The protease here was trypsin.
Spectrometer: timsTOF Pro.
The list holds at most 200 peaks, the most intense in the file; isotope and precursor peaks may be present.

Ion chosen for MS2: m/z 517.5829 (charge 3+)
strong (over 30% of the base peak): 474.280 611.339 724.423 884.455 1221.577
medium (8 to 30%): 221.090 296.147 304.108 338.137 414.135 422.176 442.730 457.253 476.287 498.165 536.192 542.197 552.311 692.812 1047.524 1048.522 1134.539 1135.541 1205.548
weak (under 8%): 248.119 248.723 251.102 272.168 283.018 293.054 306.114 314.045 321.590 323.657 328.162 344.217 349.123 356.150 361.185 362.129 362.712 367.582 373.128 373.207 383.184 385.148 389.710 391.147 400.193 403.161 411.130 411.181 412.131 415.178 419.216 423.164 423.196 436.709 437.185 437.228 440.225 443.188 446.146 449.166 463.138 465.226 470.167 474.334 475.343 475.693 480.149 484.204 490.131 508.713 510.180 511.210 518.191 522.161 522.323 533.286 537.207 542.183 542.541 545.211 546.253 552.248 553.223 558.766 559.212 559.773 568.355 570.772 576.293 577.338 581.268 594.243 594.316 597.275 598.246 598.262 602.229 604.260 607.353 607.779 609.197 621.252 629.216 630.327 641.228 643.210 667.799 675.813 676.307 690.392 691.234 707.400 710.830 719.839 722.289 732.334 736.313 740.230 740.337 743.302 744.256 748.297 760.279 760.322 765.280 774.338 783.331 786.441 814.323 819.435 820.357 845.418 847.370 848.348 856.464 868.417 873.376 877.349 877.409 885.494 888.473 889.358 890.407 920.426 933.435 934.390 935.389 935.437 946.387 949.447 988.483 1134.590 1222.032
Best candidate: ISESSYC[Carbamidomethyl]IHWIR
Posterior probability: 99%
Monoisotopic mass: 1549.7347 Da | Mass error: -5.1 ppm | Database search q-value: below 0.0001 | Observed mass: 1549.727 Da
Ions assigned: 251.10 [int(SY)], 362.71 [y5++], 391.15 [int(SESS)], 411.13 [int(SYC[Carbamidomethyl])], 411.18 [int(C[Carbamidomethyl]IH)], 437.19 [int(YC[Carbamidomethyl]I)], 437.23 [int(IHW)], 442.73 [y6++], 457.25 [y3-NH3], 474.28 [y3], 498.17 [int(SSYC[Carbamidomethyl])], 558.77 [y8-H2O++], 594.32 [y4-NH3], 611.34 [y4], 675.81 [y10++], 707.40 [y5-NH3], 724.42 [y5], 884.46 [y6], 1047.52 [y7], 1048.52 [y7 isotope], 1134.54 [y8], 1135.54 [y8 isotope], 1221.58 [y9]